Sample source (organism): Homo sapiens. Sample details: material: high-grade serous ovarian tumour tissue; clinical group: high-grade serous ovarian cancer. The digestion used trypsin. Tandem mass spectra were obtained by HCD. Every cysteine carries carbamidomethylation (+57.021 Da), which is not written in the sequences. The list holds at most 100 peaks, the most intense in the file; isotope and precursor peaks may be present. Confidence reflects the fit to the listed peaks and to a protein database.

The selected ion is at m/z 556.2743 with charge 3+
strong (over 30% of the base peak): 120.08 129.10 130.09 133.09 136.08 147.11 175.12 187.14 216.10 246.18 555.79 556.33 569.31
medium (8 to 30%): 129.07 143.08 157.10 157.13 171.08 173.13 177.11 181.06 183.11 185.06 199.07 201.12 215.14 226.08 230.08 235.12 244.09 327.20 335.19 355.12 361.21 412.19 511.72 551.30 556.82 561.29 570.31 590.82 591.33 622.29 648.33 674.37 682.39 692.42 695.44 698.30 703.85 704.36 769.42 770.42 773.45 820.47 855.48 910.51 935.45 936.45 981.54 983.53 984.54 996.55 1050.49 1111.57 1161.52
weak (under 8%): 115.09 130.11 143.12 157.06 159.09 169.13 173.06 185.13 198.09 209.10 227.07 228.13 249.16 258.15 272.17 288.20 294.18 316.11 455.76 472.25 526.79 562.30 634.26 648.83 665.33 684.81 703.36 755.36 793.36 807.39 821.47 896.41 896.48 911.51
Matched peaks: y1-H2O at 129.10; y1 at 147.11; y2 at 246.18; a2 at 216.10; y1-NH3 at 130.09; y6 at 674.37; b2 at 244.09; y12^2+ at 590.82; y13^2+ at 648.33; b2-H2O at 226.08; y7 at 773.45; y8 at 910.51; y5 at 561.29; y14-NH3^2+ at 703.85; y14-NH3^2+ M+1 at 704.36; y12^2+ M+1 at 591.33; y9 at 981.54; y3 at 361.21; b3-NH3 at 355.12; y13^2+ M+1 at 648.83; y14-H2O^2+ at 703.36; y10^2+ at 526.79; y4-H2O at 472.25; y8 M+1 at 911.51; y1-H2O M+1 at 130.11; b2-NH3 at 227.07; y8^2+ at 455.76; int(AED) at 316.11
Putative peptide: NEQN(deam)GAAAHVIAEDVK
ID confidence: 98%
PTMs: deamidation on N4 | From protein: DNA-directed RNA polymerase II subunit RPB1 (POLR2A, P24928) | Neutral mass: 1665.801 Da | Order not shown by the fragments: N1-E2, G5-A6, A12-E13